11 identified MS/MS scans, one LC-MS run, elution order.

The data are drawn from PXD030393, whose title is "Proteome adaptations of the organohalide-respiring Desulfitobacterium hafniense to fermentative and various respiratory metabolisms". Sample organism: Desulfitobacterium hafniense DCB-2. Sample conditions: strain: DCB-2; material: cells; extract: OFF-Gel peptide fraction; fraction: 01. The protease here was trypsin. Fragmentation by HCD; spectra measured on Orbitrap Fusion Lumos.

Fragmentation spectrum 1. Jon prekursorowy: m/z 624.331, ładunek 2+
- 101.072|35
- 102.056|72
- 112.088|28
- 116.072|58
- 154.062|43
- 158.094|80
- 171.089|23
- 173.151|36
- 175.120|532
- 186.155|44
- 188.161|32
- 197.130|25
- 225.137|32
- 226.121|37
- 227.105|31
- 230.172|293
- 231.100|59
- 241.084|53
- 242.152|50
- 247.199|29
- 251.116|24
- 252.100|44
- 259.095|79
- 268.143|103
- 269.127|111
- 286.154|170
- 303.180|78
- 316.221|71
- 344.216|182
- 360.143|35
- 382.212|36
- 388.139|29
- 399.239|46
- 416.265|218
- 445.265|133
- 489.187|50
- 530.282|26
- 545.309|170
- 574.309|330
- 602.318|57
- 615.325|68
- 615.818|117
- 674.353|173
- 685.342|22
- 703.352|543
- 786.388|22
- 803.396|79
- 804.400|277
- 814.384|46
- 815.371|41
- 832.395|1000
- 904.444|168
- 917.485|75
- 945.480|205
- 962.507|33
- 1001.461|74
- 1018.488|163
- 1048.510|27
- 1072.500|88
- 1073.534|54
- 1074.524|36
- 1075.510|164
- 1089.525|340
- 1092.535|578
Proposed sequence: (tmt)-NTEEEIQR
Estimated confidence: very strong, 99%
Formula: C48[13C]4H87N14[15N]O20
Intensity explained: 71%
What each peak is: 832.395 = b5 | 703.352 = b4 | 175.120 = y1 | 574.309 = b3 | 230.172 = tag ion | 804.400 = a5 | 416.265 = y3 | 945.480 = b6 | 344.216 = b1 | 674.353 = y5 | 286.154 = y2-17 | 545.309 = y4 | 904.444 = y7 | 445.265 = b2 | 615.818 = prec-17(2+) | 158.094 = y1-17 | 803.396 = y6 | 259.095 = internal EE | 303.180 = y2 | 917.485 = a6 | 102.056 = imm E | 316.221 = a1 | 615.325 = prec-18(2+) | 231.100 = internal TE | 1073.534 = b7 | 241.084 = internal EE-18 | 489.187 = internal TEEE | 242.152 = internal IQ | 399.239 = y3-17 | 814.384 = b5-18 | 815.371 = b5-17 | 101.072 = imm Q | 360.143 = internal TEE | 388.139 = internal EEE | 112.088 = imm R-17 | 685.342 = b4-18

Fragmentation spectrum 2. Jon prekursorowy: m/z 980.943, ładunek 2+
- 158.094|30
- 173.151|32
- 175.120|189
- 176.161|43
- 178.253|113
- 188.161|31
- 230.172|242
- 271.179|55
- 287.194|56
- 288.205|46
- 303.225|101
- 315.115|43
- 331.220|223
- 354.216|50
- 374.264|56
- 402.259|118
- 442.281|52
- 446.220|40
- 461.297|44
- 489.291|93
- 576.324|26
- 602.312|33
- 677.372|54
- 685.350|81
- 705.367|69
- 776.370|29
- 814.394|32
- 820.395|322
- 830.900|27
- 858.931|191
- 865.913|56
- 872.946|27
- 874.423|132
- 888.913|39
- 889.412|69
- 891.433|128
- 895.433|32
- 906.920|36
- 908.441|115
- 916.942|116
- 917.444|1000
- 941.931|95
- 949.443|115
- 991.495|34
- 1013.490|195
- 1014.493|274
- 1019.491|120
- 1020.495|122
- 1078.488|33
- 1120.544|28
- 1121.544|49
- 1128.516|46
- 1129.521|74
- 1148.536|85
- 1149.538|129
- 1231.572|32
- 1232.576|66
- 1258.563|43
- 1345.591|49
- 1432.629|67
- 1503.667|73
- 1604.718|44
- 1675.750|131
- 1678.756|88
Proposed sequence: (tmt)-TASSEDAQEM(ox)C(cam)AM(ox)IR
Estimated confidence: very strong, 99%
Formula: C73[13C]4H130N21[15N]O31S3
Intensity explained: 37%
What each peak is: 820.395 = b6 | 230.172 = tag ion | 331.220 = b1 | 175.120 = y1 | 891.433 = b7 | 1020.495 = b8 isotope | 1019.491 = b8 | 402.259 = b2 | 303.225 = a1 | 489.291 = b3 | 1148.536 = b9 | 705.367 = b5 | 374.264 = a2 | 271.179 = y2-17 | 677.372 = a5 | 442.281 = y4-64 | 288.205 = y2 | 461.297 = a3 | 991.495 = a8 | 602.312 = y5-64 | 1231.572 = b10-64 | 158.094 = y1-17 | 1120.544 = a9 | 576.324 = b4

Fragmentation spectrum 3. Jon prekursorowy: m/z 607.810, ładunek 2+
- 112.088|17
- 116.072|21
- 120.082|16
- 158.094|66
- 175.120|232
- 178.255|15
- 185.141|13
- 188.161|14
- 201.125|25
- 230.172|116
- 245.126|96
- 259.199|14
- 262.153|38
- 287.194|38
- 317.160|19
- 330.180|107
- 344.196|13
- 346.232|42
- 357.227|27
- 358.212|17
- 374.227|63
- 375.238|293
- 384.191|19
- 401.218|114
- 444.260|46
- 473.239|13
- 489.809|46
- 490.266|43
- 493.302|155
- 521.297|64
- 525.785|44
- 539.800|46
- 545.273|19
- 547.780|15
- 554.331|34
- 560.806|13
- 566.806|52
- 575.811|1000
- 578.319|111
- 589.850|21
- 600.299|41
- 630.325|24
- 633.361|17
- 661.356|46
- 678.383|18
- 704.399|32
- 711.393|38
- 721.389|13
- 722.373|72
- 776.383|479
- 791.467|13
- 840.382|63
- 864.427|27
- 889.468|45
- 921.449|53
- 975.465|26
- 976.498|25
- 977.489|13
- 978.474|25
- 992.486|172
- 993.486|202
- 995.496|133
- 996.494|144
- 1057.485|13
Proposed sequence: (tmt)-GSFGM(ox)DISR
Estimated confidence: very strong, 99%
Formula: C48[13C]4H84N13[15N]O17S
Intensity explained: 65%
What each peak is: 575.811 = prec-64(2+) | 776.383 = b6-64 | 375.238 = y3 | 175.120 = y1 | 493.302 = a3 | 230.172 = tag ion | 578.319 = b4 | 245.126 = y2-17 | 158.094 = y1-17 | 521.297 = b3 | 840.382 = b6 | 374.227 = b2 | 661.356 = b5-64 | 889.468 = b7-64 | 490.266 = y4 | 346.232 = a2 | 262.153 = y2 | 287.194 = b1 | 864.427 = y8-64 | 357.227 = y3-18 | 976.498 = b8-64 | 630.325 = y6-64 | 358.212 = y3-17 | 112.088 = imm R-17 | 120.082 = imm F | 259.199 = a1 | 473.239 = y4-17

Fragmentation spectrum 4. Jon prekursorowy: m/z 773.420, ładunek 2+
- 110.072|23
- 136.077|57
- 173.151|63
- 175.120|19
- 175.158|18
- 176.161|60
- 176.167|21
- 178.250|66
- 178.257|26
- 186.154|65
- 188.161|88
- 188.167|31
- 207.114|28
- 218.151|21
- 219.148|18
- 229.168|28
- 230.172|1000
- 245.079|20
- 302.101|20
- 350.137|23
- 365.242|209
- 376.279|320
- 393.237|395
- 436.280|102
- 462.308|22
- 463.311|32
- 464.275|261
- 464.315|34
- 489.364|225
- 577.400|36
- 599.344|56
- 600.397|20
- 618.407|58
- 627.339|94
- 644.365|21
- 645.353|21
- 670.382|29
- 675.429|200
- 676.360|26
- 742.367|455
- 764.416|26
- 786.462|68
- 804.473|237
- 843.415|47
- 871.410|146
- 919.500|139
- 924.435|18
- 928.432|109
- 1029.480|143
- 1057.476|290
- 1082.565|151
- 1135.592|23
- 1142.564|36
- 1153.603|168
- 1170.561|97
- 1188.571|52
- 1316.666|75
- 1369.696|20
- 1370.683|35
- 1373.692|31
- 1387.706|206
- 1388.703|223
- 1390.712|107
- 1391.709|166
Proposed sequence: (tmt)-YAYDEGELK(tmt)
Estimated confidence: very strong, 99%
Formula: C65[13C]8H110N12[15N]2O22
Intensity explained: 75%
What each peak is: 230.172 = tag ion | 742.367 = b4 | 393.237 = b1 | 376.279 = y1 | 1057.476 = b7 | 464.275 = b2 | 804.473 = y5 | 489.364 = y2 | 365.242 = a1 | 675.429 = y4 | 1153.603 = y8 | 1082.565 = y7 | 871.410 = b5 | 1029.480 = a7 | 919.500 = y6 | 928.432 = b6 | 436.280 = a2 | 1170.561 = b8 | 627.339 = b3 | 786.462 = y5-18 | 618.407 = y3 | 136.077 = imm Y | 599.344 = a3 | 843.415 = a5 | 1142.564 = a8 | 764.416 = prec-18(2+) | 1135.592 = y8-18 | 350.137 = internal AYD | 302.101 = internal DEG | 245.079 = internal DE | 600.397 = y3-18

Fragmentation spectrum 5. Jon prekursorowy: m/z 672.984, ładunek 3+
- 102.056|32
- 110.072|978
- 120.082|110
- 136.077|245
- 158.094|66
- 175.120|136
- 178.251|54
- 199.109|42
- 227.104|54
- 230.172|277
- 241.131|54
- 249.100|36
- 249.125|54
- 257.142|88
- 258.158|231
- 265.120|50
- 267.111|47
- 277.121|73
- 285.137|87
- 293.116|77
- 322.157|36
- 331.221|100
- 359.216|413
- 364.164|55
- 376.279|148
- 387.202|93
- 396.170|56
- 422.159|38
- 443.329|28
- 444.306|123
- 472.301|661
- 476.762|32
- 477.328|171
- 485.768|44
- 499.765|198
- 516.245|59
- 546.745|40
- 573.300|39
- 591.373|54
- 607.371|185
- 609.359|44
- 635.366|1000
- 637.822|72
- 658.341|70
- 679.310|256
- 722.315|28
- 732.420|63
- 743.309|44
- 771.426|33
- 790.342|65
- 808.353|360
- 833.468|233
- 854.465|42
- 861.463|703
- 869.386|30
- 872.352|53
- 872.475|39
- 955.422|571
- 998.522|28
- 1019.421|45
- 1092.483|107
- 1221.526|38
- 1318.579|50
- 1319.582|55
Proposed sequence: (tmt)-ELYPEHFEYEEM(ox)R
Estimated confidence: very strong, 99%
Formula: C88[13C]4H130N19[15N]O29S
Intensity explained: 89%
What each peak is: 635.366 = b3 | 110.072 = imm H | 861.463 = b5 | 472.301 = b2 | 955.422 = y7-64 | 359.216 = b1 | 808.353 = y6-64 | 230.172 = tag ion | 679.310 = y5-64 | 136.077 = imm Y | 833.468 = a5 | 258.158 = y2-64 | 499.765 = b6(2+) | 607.371 = a3 | 175.120 = y1 | 444.306 = a2 | 120.082 = imm F | 1092.483 = y8-64 | 331.221 = a1 | 387.202 = y3-64 | 257.142 = internal HF-28 | 285.137 = internal HF | 293.116 = internal EY | 277.121 = internal FE | 637.822 = b8(2+) | 158.094 = y1-17 | 732.420 = b4 | 516.245 = y4-64 | 364.164 = internal PEH | 1319.582 = y10-64 isotope | 249.125 = internal FE-28 | 227.104 = internal PE | 872.352 = y6 | 1318.579 = y10-64 | 265.120 = internal EY-28 | 267.111 = internal EH | 1019.421 = y7 | 743.309 = y5 | 199.109 = internal PE-28 | 573.300 = b7(2+) | 1221.526 = y9-64 | 422.159 = internal EYE | 322.157 = y2 | 249.100 = internal EH-18 | 102.056 = imm E | 998.522 = b6
Likely co-fragmented peptide: (tmt)-AGQGDLTVQSEINTK(tmt) (3+, m/z 673.71): 376.279 = y1 | 477.328 = y2 | 591.373 = y3 | 658.341 = b5 | 771.426 = b6 | 872.475 = b7

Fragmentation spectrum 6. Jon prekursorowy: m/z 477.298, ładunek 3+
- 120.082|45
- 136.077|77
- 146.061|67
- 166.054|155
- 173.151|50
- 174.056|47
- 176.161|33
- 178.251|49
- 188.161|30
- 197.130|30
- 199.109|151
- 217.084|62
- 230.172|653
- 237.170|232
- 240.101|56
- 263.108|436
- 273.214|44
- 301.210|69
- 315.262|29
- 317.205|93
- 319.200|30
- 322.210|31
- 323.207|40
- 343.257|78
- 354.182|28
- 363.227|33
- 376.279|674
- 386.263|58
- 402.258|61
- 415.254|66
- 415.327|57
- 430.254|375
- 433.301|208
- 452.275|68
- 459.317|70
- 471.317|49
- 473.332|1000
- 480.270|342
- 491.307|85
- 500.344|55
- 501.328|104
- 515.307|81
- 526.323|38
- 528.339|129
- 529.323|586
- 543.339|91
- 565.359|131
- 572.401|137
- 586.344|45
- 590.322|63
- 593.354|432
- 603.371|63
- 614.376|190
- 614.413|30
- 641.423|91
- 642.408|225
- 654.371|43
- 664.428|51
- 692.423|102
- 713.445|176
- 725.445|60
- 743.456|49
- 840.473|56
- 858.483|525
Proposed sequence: (tmt)-AEVLTDVPK(tmt)
Estimated confidence: very strong, 99%
Formula: C59[13C]8H114N12[15N]2O19
Intensity explained: 53%
What each peak is: 473.332 = y2 | 376.279 = y1 | 230.172 = tag ion | 529.323 = b3 | 858.483 = b6 | 430.254 = b2 | 237.170 = y2(2+) | 642.408 = b4 | 572.401 = y3 | 501.328 = a3 | 301.210 = b1 | 217.084 = internal TD | 402.258 = a2 | 725.445 = b5-18 | 840.473 = b6-18 | 743.456 = b5 | 273.214 = a1 | 197.130 = internal VP | 614.413 = a4

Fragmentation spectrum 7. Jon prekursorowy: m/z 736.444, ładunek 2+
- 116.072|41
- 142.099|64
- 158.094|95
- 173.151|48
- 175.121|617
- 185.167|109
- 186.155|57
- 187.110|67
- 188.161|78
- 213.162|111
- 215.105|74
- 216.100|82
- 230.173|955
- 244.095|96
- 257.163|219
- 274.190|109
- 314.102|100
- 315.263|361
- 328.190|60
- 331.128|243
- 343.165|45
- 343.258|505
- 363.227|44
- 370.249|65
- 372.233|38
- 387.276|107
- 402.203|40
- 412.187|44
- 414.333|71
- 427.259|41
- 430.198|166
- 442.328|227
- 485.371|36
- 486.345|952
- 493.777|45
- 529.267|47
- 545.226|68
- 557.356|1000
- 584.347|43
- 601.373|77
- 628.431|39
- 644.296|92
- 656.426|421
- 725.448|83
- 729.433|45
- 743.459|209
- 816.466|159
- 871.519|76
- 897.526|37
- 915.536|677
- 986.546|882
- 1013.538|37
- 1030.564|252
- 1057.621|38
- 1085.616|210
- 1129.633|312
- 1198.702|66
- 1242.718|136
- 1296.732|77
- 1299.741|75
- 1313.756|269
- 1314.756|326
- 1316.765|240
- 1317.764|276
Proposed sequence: (tmt)-LVDVSQDVIVR
Estimated confidence: very strong, 99%
Formula: C62[13C]4H115N16[15N]O20
Intensity explained: 82%
What each peak is: 557.356 = b3 | 230.173 = tag ion | 486.345 = y4 | 986.546 = b7 | 915.536 = y8 | 175.121 = y1 | 343.258 = b1 | 656.426 = b4 | 315.263 = a1 | 1129.633 = y10 | 1030.564 = y9 | 331.128 = internal SQD | 442.328 = b2 | 257.163 = y2-17 | 1085.616 = b8 | 743.459 = b5 | 430.198 = internal DVSQ | 816.466 = y7 | 213.162 = internal VI | 274.190 = y2 | 185.167 = internal VI-28 | 387.276 = y3 | 244.095 = internal QD | 158.094 = y1-17 | 725.448 = b5-18 | 216.100 = internal SQ | 601.373 = y5 | 871.519 = b6 | 215.105 = internal VD | 414.333 = a2 | 187.110 = internal VS | 1198.702 = b9 | 370.249 = y3-17 | 328.190 = internal DVI | 729.433 = y6 | 343.165 = internal QDV | 584.347 = y5-17 | 427.259 = internal DVIV | 628.431 = a4 | 1057.621 = a8 | 1013.538 = y9-17 | 897.526 = y8-18

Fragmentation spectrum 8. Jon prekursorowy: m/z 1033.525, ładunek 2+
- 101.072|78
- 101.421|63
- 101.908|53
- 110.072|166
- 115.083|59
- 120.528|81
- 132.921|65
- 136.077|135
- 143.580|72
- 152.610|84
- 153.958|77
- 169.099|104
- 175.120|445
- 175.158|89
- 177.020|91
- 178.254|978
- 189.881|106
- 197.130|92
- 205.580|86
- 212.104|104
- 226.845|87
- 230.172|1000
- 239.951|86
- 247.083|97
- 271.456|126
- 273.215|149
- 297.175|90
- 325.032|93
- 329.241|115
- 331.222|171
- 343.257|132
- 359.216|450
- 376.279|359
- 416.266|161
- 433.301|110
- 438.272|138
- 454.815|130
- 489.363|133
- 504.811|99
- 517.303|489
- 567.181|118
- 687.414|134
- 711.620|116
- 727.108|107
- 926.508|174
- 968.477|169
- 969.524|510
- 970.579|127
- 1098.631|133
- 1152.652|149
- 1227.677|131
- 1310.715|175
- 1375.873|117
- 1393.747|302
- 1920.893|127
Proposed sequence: (tmt)-EWM(ox)M(ox)EQINVVEQLR
Estimated confidence: strong, 90%
Formula: C86[13C]4H145N22[15N]O28S2
Intensity explained: 34%
What each peak is: 230.172 = tag ion | 517.303 = a2 | 359.216 = b1 | 175.120 = y1 | 1310.715 = y11-64 | 331.222 = a1 | 416.266 = y3 | 1098.631 = y9 | 1227.677 = y10 | 970.579 = y8 | 101.072 = imm Q

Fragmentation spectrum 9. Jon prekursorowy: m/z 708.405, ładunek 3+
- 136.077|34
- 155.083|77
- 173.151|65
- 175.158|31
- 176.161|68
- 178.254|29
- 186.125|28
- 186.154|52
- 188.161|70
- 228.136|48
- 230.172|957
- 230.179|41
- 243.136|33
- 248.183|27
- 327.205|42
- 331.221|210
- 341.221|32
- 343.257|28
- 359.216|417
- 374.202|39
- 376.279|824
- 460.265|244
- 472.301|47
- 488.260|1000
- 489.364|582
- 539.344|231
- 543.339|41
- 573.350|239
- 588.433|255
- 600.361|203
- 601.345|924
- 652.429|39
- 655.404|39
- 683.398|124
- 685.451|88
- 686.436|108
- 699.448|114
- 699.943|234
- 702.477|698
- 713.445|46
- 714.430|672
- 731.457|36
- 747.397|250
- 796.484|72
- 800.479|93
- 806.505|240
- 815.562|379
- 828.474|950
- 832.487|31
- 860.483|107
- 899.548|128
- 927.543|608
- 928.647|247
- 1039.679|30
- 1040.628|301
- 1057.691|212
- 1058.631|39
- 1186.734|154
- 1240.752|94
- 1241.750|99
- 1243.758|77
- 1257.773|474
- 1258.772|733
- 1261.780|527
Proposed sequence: (tmt)-LEAGM(ox)ILTNEPGIYK(tmt)
Estimated confidence: strong, 90%
Formula: C90[13C]8H161N19[15N]2O28S
Intensity explained: 22%
What each peak is: 230.172 = tag ion | 376.279 = y1 | 747.397 = b5 | 806.505 = y5 | 539.344 = y2 | 600.361 = b4 | 683.398 = b5-64 | 860.483 = b6 | 796.484 = b6-64 | 472.301 = b2 | 543.339 = b3 | 652.429 = y3 | 136.077 = imm Y | 832.487 = a6 | 343.257 = b1
Likely co-fragmented peptide: (tmt)-EELINVLK(tmt) (2+, m/z 708.45): 488.260 = b2 | 489.364 = y2 | 588.433 = y3 | 601.345 = b3 | 702.477 = y4 | 714.430 = b4 | 815.562 = y5 | 828.474 = b5 | 927.543 = b6 | 928.647 = y6 | 1040.628 = b7 | 1057.691 = y7

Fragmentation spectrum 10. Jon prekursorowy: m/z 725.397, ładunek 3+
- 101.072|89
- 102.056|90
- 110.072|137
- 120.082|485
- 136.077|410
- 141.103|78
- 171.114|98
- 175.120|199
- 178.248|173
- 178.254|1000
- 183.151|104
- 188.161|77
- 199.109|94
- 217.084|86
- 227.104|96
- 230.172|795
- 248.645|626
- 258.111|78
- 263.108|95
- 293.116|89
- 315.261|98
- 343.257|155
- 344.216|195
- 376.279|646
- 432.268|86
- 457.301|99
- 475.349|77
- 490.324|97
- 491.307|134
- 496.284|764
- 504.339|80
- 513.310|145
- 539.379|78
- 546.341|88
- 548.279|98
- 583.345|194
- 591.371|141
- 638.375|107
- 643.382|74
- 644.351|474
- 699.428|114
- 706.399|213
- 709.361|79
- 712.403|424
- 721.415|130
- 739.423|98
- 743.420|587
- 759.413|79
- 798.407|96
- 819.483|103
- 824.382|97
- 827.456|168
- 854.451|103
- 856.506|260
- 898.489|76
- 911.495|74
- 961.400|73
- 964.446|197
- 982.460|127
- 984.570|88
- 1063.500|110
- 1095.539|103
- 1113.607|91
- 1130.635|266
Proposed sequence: (tmt)-FM(ox)GQDASLFILDSQK(tmt)
Estimated confidence: very strong, 99%
Formula: C92[13C]8H158N20[15N]2O29S
Intensity explained: 31%
What each peak is: 230.172 = tag ion | 496.284 = a2 | 376.279 = y1 | 120.082 = imm F | 706.399 = y4 | 964.446 = b7-18 | 591.371 = y3 | 982.460 = b7 | 1095.539 = b8 | 819.483 = y5 | 824.382 = b5 | 101.072 = imm Q | 504.339 = y2 | 709.361 = b4

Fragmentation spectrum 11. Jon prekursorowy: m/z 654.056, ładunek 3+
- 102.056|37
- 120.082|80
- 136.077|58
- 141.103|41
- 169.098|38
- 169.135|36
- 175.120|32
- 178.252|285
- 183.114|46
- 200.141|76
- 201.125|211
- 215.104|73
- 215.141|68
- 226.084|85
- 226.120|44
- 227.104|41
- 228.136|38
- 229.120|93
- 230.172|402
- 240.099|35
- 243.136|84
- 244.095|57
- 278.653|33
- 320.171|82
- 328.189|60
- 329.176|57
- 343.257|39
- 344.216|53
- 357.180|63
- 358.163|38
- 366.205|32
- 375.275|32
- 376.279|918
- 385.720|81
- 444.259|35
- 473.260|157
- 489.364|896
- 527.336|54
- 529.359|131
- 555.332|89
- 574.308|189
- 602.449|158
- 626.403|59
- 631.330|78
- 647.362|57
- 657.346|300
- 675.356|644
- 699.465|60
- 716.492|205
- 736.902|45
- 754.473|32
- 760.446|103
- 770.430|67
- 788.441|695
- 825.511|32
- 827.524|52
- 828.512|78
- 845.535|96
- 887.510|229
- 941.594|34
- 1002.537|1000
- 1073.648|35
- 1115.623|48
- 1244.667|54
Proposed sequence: (tmt)-NETTLVDLENLIK(tmt)
Estimated confidence: very strong, 99%
Formula: C81[13C]8H152N18[15N]2O28
Intensity explained: 82%
What each peak is: 1002.537 = b7 | 376.279 = y1 | 489.364 = y2 | 788.441 = b5 | 675.356 = b4 | 230.172 = tag ion | 657.346 = b4-18 | 887.510 = b6 | 201.125 = internal DL-28 | 716.492 = y4 | 574.308 = b3 | 602.449 = y3 | 473.260 = b2 | 760.446 = a5 | 845.535 = y5 | 229.120 = internal DL | 226.084 = internal EN-18 | 243.136 = internal LE | 828.512 = y5-17 | 200.141 = internal NL-28 | 215.104 = internal VD | 215.141 = internal TL | 770.430 = b5-18 | 357.180 = internal LEN | 699.465 = y4-17 | 328.189 = internal LVD | 647.362 = a4 | 244.095 = internal EN | 1244.667 = b9 | 344.216 = b1 | 827.524 = y5-18 | 1115.623 = b8 | 358.163 = internal DLE | 228.136 = internal NL | 102.056 = imm E | 1073.648 = y7 | 941.594 = y6-17